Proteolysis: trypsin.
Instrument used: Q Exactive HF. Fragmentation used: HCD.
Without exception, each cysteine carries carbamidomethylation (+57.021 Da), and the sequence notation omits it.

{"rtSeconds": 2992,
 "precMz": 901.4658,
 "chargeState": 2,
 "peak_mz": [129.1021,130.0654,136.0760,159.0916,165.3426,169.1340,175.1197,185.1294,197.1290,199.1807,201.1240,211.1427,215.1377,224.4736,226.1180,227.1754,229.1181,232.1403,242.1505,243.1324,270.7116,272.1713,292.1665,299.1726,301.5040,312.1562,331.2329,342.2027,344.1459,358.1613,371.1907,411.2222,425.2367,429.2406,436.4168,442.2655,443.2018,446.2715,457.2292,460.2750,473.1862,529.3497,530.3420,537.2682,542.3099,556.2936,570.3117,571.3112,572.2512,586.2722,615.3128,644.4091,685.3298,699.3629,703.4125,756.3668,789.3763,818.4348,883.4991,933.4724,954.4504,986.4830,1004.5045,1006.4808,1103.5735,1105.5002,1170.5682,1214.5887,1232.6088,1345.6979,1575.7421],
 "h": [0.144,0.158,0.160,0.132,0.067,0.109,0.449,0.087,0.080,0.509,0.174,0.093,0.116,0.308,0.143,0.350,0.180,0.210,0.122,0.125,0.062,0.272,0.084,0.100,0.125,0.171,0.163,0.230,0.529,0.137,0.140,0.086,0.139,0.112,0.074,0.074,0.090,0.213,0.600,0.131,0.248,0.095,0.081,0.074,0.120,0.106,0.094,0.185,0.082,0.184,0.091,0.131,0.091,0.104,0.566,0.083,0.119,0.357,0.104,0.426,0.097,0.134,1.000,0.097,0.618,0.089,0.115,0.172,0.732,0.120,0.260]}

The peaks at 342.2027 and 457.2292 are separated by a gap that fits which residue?
The residue mass of aspartate (D) is 115.0269, which matches the gap of 115.0265.

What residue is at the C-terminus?
The residue is arginine (R).

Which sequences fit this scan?
IIDDIEVADDGTVTLGR - 99%

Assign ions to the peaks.
  175.12 y1
  197.13 int(TL-H2O)
  199.18 a2
  201.12 int(TV)
  215.14 int(TL)
  227.18 b2
  229.12 int(ID)
  232.14 y2
  243.13 int(IE)
  342.20 b3
  344.15 int(IDD)
  358.16 int(DIE)
  429.24 y4-NH3
  446.27 y4
  457.23 b4
  473.19 int(DDIE)
  570.31 b5
  699.36 b6
  703.41 y7
  818.43 y8
  933.47 y9
  986.48 y10-H2O
  1004.50 y10
  1103.57 y11
  1214.59 y12-H2O
  1232.61 y12
  1345.70 y13
  1575.74 y15

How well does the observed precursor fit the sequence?
The deviation from the calculated m/z of 901.4625 is +3.6 ppm.

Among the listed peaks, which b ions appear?
b2, b3, b4, b5 and b6.

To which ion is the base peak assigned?
m/z 1004.5045 is labelled y10, which refers to the last 10 residues (ADDGTVTLGR), charge 1+.